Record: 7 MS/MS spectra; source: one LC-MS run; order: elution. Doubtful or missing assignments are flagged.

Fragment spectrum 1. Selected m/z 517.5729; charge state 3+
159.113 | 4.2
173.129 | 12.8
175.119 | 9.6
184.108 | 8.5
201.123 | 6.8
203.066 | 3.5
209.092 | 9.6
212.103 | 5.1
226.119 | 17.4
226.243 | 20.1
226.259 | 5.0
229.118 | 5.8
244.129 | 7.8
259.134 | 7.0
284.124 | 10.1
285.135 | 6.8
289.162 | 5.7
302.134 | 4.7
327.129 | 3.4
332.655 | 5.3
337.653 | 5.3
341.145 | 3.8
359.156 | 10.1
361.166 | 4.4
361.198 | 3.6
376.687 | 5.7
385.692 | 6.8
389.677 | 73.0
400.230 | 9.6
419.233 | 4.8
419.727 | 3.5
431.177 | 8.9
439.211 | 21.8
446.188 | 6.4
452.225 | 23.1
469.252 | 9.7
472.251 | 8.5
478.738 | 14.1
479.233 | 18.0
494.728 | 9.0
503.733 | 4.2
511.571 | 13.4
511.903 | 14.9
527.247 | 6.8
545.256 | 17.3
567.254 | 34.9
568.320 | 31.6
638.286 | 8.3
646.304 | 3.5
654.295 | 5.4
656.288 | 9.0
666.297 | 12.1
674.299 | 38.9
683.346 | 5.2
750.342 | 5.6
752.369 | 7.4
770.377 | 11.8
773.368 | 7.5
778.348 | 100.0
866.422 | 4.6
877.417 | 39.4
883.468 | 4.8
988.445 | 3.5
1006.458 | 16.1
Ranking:
- DKDSVEVGT[Dehydrated]ADYNR: 90%
PTMs: dehydration on T9; Precursor neutral mass: 1549.697 Da
Identified fragments: y1+ +R (175.119), y2+ +N (289.162), y3+ +Y (452.225), y4+ +D (567.254), y5+ +A (638.286), y6++ +T[Dehydrated] (361.166), y7+ +G (778.348), y7++ (389.677), y8+ +V (877.417), y8++ (439.211), y9+ +E (1006.458), y9++ (503.733), y12++ +DSV (654.295), y13+++ +K (479.233), b2+ +DK (244.129), b3+ +D (359.156), b4+ +S (446.188), b5+ +V (545.256), b6+ +E (674.299), b6++ (337.653), b7+ +V (773.368), y9-H2O+ (988.445), y9-H2O++ (494.728), b2-H2O+ (226.119), b3-H2O+ (341.145), b5-H2O+ (527.247), b6-H2O+ (656.288), a6+ (646.304), precursor-H2O+++ (511.571), precursor-NH3+++ (511.903), internal-VE-CO (201.123), internal-DS (203.066), internal-GT[Dehydrated]A (212.103), internal-VE (229.118), internal-DSV-H2O (284.124), internal-DSV (302.134), internal-GT[Dehydrated]AD (327.129), internal-DSVE (431.177)

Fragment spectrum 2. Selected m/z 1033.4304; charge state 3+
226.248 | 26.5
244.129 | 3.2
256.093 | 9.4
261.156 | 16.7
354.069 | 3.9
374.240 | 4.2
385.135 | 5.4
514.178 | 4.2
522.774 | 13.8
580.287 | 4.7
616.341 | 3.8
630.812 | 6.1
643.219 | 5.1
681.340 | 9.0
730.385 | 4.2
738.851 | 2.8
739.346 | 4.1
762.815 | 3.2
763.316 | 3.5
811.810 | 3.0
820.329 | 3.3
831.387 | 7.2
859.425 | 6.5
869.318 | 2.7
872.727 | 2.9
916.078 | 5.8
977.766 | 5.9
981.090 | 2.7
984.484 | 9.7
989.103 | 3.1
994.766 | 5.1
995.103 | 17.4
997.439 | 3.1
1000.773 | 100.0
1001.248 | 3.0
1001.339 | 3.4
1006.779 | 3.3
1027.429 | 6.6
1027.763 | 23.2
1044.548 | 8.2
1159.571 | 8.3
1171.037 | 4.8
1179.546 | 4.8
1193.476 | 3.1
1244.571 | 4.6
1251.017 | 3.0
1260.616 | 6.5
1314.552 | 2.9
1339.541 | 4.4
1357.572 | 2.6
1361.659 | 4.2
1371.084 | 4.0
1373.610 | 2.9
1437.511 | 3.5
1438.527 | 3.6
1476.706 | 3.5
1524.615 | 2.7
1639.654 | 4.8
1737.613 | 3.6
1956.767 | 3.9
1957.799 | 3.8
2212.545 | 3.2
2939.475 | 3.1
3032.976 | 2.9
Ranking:
- S[Phospho]GEEEEPRDVNDNADTTN[Deamidated]GKENNQLNK: 90%
PTMs: phosphorylation on S1 and deamidation on N18; Precursor neutral mass: 3097.269 Da
Identified fragments: y2+ +NK (261.156), y3+ +L (374.240), y5+ +NQ (616.341), y6+ +N (730.385), y7+ +E (859.425), y9+ +GK (1044.548), y9++ (522.774), y10+ +N[Deamidated] (1159.571), y10++ (580.287), y11+ +T (1260.616), y11++ (630.812), y12+ +T (1361.659), y12++ (681.340), y13+ +D (1476.706), y13++ (738.851), y15++ +NA (831.387), y21++ (1179.546), y26+++ (977.766), b3+ +S[Phospho]GE (354.069), b12+ (1437.511), b14++ +NA (811.810), b15+ +D (1737.613), b15++ (869.318), y2-NH3+ (244.129), y21-NH3++ (1171.037), b3-H3PO4+ (256.093), b4-H3PO4+ (385.135), b5-H3PO4+ (514.178), b6-H3PO4+ (643.219), b12-H3PO4+ (1339.541), b14-H3PO4+ (1524.615), b14-H3PO4++ (762.815), b15-H3PO4+ (1639.654), b15-H3PO4++ (820.329), b18-H3PO4+ (1956.767), precursor-H3PO4+++ (1000.773), precursor-H2O+++ (1027.429), precursor-NH3+++ (1027.763), y13++ isotope (739.346), b14-H3PO4++ isotope (763.316), b12+ isotope (1438.527)

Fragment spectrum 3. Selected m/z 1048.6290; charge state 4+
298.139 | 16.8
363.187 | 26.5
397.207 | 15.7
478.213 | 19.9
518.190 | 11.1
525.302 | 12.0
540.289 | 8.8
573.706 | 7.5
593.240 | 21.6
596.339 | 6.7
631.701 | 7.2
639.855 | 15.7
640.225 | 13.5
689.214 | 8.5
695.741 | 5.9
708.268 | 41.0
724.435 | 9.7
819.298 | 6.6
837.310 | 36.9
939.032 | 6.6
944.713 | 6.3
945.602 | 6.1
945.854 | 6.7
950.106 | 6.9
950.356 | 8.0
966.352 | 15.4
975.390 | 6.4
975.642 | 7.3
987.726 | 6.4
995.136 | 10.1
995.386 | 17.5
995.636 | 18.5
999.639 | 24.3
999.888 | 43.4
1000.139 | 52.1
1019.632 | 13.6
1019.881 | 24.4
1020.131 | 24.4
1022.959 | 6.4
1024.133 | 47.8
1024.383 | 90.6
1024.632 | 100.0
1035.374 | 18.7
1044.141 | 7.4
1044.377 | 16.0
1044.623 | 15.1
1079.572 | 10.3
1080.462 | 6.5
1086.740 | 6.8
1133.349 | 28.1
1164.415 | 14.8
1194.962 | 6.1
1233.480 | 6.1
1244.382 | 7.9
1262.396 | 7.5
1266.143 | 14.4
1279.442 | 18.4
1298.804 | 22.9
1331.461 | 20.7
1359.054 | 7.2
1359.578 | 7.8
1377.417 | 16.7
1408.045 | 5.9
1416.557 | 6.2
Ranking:
- AKPAEVKPAEEKPES[Phospho]DEEDES[Phospho]DDEDES[Phospho]EEDDDSEK: 75%
- something unlisted: 25%
Precursor neutral mass: 4190.487 Da
Identified fragments: y3+ +SEK (363.187), y4+ +D (478.213), y5+ +D (593.240), y6+ +D (708.268), y7+ +E (837.310), y8+ +E (966.352), y9+ +S[Phospho] (1133.349), y10+ +E (1262.396), y10++ (631.701), y11+ +D (1377.417), y11++ (689.214), y33+++ (1331.461), b6+ (596.339), b7+ +K (724.435), b12++ (639.855), b18++ (1022.959), b19++ +D (1080.462), b24++ (1408.045), b24+++ (939.032), y7-H2O+ (819.298), y9-H3PO4+ (1035.374), y9-H3PO4++ (518.190), y10-H3PO4+ (1164.415), y10-H2O+ (1244.382), y11-H3PO4+ (1279.442), y11-H3PO4++ (640.225), b24-H3PO4++ (1359.054), b25-H3PO4++ (1416.557), precursor-H3PO4++++ (1024.133), precursor-NH3++++ (1044.377), internal-PAE (298.139), internal-PAEV (397.207), internal-PAEVK (525.302), precursor-H3PO4++++ isotope (1024.383), precursor-H3PO4++++ 2nd isotope (1024.632), precursor-NH3++++ isotope (1044.623)

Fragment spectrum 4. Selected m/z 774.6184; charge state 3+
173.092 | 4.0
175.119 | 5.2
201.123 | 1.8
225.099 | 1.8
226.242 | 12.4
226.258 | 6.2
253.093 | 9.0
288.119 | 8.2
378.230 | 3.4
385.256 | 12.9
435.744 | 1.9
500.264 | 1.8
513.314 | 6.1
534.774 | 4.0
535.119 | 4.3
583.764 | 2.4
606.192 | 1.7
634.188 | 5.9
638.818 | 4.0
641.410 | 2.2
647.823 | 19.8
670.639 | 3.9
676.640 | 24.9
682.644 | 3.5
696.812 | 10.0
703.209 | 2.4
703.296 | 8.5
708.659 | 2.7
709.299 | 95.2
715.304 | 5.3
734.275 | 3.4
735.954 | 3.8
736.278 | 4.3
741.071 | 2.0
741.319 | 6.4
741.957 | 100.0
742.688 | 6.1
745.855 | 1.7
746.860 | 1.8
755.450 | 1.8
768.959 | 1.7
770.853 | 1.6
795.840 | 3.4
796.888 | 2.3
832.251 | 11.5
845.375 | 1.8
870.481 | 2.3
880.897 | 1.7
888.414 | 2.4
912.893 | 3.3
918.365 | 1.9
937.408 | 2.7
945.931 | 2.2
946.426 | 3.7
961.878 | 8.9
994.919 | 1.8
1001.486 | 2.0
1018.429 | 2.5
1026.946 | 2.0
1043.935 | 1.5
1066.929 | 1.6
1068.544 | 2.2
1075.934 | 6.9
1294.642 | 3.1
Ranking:
- HDS[Phospho]DVS[Phospho]EPES[Phospho]EDNKQPLR: 98%
PTMs: phosphorylation on S3, phosphorylation on S6 and phosphorylation on S10; Precursor neutral mass: 2320.833 Da
Identified fragments: y1+ +R (175.119), y3+ +PL (385.256), y4+ +Q (513.314), y5+ +K (641.410), y6+ +N (755.450), y6++ (378.230), y7+ +D (870.481), y7++ (435.744), y8++ +E (500.264), y9++ +S[Phospho] (583.764), y11++ +PE (696.812), b2+ +HD (253.093), b4+ +S[Phospho]D (535.119), b5+ +V (634.188), y9-H3PO4+ (1068.544), y9-H3PO4++ (534.774), y11-H3PO4+ (1294.642), y11-H3PO4++ (647.823), y13-H3PO4++ (795.840), y14-H3PO4++ (845.375), b6-H3PO4+ (703.209), b7-H3PO4+ (832.251), a2+ (225.099), a5+ (606.192), precursor-H3PO4+++ (741.957)

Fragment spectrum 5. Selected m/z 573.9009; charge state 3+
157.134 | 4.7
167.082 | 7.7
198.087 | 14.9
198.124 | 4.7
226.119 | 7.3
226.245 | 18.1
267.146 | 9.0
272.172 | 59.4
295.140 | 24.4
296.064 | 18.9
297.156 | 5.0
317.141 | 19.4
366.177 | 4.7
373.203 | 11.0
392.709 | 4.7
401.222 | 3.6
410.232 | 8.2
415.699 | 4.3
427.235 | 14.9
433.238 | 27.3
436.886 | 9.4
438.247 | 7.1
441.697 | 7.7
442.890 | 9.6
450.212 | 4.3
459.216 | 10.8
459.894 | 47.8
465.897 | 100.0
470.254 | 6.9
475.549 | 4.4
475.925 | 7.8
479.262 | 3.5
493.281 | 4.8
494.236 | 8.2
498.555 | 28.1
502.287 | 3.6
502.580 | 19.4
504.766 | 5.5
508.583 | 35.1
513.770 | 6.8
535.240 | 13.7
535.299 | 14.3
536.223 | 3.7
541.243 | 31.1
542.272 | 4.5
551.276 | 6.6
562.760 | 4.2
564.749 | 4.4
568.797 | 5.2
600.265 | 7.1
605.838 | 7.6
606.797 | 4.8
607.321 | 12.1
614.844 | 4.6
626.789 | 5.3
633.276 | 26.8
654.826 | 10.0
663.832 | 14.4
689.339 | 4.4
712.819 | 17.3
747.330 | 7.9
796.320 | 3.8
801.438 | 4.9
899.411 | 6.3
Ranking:
- GAS[Phospho]PQAISS[Phospho]KPPS[Phospho]PR: 75%
- GAS[Phospho]PQAIS[Phospho]SKPPS[Phospho]PR: 25%
Precursor neutral mass: 1718.681 Da
Identified fragments, taking the likeliest candidate: y2+ +PR (272.172), y4+ +PS[Phospho] (536.223), y5+ +P (633.276), y5++ (317.141), y9++ (564.749), y10++ +A (600.265), y12++ +PQ (712.819), y12+++ (475.549), y13++ +S[Phospho] (796.320), b3+ +GAS[Phospho] (296.064), y4-H3PO4+ (438.247), y5-H3PO4+ (535.299), y7-H3PO4++ (415.699), y8-H3PO4++ (459.216), y10-H3PO4++ (551.276), y12-H3PO4++ (663.832), y13-H3PO4++ (747.330), b3-H3PO4+ (198.087), b4-H3PO4+ (295.140), b6-H3PO4+ (494.236), b7-H3PO4+ (607.321), precursor-H3PO4+++ (541.243), internal-PQA (297.156)

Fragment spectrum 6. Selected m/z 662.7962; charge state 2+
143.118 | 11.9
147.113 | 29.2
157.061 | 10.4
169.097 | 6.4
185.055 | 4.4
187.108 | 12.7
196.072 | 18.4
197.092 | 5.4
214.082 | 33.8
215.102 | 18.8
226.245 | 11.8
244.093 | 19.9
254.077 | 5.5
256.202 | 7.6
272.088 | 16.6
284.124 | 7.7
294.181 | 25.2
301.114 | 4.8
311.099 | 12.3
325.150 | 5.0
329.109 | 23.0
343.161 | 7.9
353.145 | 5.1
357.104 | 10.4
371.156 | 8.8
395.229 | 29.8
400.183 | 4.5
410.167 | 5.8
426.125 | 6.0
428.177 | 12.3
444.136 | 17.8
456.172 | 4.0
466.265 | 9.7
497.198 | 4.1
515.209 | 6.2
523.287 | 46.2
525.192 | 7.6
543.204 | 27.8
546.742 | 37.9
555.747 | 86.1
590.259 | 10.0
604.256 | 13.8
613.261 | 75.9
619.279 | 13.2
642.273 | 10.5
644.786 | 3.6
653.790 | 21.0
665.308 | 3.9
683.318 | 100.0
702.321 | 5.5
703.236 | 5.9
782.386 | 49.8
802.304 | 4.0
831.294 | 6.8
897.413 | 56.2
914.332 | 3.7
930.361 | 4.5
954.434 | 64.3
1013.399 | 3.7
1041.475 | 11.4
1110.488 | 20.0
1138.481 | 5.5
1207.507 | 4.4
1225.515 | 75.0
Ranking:
- VDS[Dehydrated]SGDVC[Carbamidomethyl]GATFK: 85%
- VDSS[Dehydrated]GDVC[Carbamidomethyl]GATFK: 5%
PTMs: dehydration on S3 and carbamidomethylation on C8; Precursor neutral mass: 1323.578 Da
Identified fragments, taking the likeliest candidate: y1+ +K (147.113), y2+ +F (294.181), y3+ +T (395.229), y4+ +A (466.265), y5+ +G (523.287), y6+ +C[Carbamidomethyl] (683.318), y7+ +V (782.386), y8+ +D (897.413), y9+ +G (954.434), y10+ +S (1041.475), y11+ +S[Dehydrated] (1110.488), y11++ (555.747), y12+ +D (1225.515), y12++ (613.261), b2+ +VD (215.102), b3+ +S[Dehydrated] (284.124), b4+ +S (371.156), b5+ +G (428.177), b6+ +D (543.204), b7+ +V (642.273), b8+ +C[Carbamidomethyl] (802.304), b10+ +GA (930.361), y6-H2O+ (665.308), y11-H2O++ (546.742), y12-H2O+ (1207.507), y12-H2O++ (604.256), b2-H2O+ (197.092), b4-H2O+ (353.145), b5-H2O+ (410.167), b6-H2O+ (525.192), b11-H2O+ (1013.399), a2+ (187.108), a4+ (343.161), a5+ (400.183), a6+ (515.209), precursor-H2O++ (653.790), internal-S[Dehydrated]S (157.061), internal-DS[Dehydrated] (185.055), internal-S[Dehydrated]SG-H2O (196.072), internal-S[Dehydrated]SG (214.082), internal-DS[Dehydrated]S-H2O (254.077), internal-DS[Dehydrated]S (272.088), internal-DS[Dehydrated]SG (329.109)

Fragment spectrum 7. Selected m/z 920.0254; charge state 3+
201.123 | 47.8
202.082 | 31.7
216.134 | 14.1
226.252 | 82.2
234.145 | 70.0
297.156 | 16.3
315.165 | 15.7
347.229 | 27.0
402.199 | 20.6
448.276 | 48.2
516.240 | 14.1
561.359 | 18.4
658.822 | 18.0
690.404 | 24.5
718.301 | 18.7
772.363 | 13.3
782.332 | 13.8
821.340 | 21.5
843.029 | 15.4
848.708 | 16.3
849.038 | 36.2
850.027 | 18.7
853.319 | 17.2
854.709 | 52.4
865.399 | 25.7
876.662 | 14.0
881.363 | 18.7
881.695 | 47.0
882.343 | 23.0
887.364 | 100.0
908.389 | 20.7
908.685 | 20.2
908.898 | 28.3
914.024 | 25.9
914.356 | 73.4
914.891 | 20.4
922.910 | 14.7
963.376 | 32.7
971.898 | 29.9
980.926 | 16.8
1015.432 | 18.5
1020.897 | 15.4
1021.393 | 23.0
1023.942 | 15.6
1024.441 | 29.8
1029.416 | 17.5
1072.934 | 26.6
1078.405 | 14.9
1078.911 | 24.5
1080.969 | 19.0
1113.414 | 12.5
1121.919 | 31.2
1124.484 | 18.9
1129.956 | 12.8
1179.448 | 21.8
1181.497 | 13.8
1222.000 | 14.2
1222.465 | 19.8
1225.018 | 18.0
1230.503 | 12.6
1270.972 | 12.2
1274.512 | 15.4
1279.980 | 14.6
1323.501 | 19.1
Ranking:
- LSNSNSDN[Deamidated]GENNS[Phospho]S[Phospho]DDEKEITISK: 85%
- something unlisted: 15%
PTMs: deamidation on N8, phosphorylation on S13 and phosphorylation on S14; Precursor neutral mass: 2757.054 Da
Identified fragments: y2+ +SK (234.145), y3+ +I (347.229), y4+ +T (448.276), y5+ +I (561.359), y6+ +E (690.404), y16++ (963.376), y17++ +N[Deamidated] (1020.897), y18++ +D (1078.405), y19++ +S (1121.919), y21++ +SN (1222.465), y22+++ +N (853.319), b2+ +LS (201.123), b3+ +N (315.165), b4+ +S (402.199), b5+ +N (516.240), b7+ +SD (718.301), y2-H2O+ (216.134), y17-H3PO4++ (971.898), y18-H3PO4++ (1029.416), y19-H3PO4++ (1072.934), y19-NH3++ (1113.414), y20-H3PO4++ (1129.956), y22-NH3++ (1270.972), b3-H2O+ (297.156), precursor-H3PO4+++ (887.364), precursor-H2O+++ (914.024), precursor-NH3+++ (914.356), internal-SN (202.082), y17++ isotope (1021.393), y18++ isotope (1078.911)

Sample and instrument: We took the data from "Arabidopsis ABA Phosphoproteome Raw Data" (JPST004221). Biological source: Arabidopsis thaliana. Conditions of this sample: strain: Col-0; genotype: wild type; material: root; treatment: abscisic acid (ABA); dose: 50 µM; time: 0 min; extract: phosphopeptide enrichment (HAMMOC). The digestion used trypsin. Fragment spectra were generated by HCD and measured on Q Exactive.